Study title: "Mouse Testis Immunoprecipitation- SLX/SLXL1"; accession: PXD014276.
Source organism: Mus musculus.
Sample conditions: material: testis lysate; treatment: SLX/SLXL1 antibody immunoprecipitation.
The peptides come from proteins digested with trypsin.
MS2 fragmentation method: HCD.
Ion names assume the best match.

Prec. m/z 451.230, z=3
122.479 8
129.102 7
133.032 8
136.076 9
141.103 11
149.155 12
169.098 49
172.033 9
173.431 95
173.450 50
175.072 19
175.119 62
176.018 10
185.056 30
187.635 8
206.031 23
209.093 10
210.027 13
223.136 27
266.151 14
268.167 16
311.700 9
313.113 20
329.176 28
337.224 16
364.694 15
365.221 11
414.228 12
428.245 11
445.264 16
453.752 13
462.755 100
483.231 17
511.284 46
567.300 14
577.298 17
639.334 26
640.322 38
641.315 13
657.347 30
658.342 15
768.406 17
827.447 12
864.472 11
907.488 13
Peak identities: 175.119 -> y1 +R; 445.264 -> y3 +NR; 223.136 -> y3²⁺; 657.347 -> y5 +PD; 329.176 -> y5²⁺; 827.447 -> y7 +AV; 414.228 -> y7²⁺; 462.755 -> y8²⁺ +P; 511.284 -> y9²⁺ +P; 639.334 -> y5-H2O; 640.322 -> y5-NH3; 453.752 -> y8-H2O²⁺; 185.056 -> b2-H2O; 313.113 -> b3-H2O; 175.072 -> a2; 141.103 -> int(PA-CO); 169.098 -> int(PA); 266.151 -> int(PPA); 268.167 -> int(PAV); 365.221 -> int(PPAV); 483.231 -> int(PDNR); 577.298 -> int(PPAVPD)
Top hit: DSQPPAVPDNRR [secure]
Cleavages seen: 6 of 11; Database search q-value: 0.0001; Source protein: Pericentriolar material 1 protein (Pcm1, Q9R0L6); Position in protein: 355-366; Taxon: Mus musculus; Measured neutral mass: 1350.668 Da